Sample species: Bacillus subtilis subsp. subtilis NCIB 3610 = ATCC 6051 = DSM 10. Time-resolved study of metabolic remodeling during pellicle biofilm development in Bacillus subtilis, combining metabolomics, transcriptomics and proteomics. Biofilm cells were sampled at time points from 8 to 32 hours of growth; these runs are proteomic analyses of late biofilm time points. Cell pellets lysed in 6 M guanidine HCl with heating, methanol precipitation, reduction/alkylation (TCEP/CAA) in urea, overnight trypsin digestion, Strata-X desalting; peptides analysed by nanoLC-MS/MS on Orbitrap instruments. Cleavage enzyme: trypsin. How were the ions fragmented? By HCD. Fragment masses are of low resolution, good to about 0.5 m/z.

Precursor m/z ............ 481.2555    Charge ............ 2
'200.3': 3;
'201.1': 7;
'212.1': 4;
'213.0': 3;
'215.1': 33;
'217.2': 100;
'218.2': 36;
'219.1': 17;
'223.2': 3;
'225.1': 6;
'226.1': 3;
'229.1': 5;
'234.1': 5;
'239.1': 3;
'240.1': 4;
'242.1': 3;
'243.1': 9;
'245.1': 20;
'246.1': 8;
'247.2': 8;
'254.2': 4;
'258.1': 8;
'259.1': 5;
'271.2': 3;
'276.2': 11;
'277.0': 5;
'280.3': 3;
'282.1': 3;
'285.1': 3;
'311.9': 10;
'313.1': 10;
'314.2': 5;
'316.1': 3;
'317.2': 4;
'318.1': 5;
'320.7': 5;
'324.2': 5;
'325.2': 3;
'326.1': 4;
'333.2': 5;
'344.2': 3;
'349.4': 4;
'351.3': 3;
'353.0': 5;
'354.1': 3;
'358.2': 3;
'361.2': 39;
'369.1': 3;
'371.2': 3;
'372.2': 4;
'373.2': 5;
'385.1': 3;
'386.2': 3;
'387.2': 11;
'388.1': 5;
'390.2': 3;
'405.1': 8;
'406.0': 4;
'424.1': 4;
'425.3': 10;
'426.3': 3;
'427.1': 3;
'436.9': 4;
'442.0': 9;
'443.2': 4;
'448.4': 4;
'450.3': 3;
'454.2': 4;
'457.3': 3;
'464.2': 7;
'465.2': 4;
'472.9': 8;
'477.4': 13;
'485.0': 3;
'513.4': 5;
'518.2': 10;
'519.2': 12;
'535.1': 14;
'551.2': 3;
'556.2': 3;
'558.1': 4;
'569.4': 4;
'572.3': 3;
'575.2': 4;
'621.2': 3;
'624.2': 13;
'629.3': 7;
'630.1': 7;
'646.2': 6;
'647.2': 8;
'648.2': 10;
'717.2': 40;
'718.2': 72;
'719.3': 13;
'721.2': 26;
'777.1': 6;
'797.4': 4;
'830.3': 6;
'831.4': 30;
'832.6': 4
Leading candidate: MLAQLEEK 99%
Modified residues: none
Theoretical neutral mass: 960.4950 Da
Error: +1.5 ppm
Explained intensity: 25%
Protein: Polyketide biosynthesis protein PksE (pksE, O34787)
Taxon: Bacillus subtilis
Order not shown by the fragments: M1-L2, E7-K8
Peak labels: 217.2 (a2+), 245.1 (b2+), 258.1 (y2-H2O+), 276.2 (y2+), 316.1 (b3+), 387.2 (y3-H2O+), 405.1 (y3+), 518.2 (y4+), 646.2 (y5+), 717.2 (y6+), 797.4 (b7-H2O+)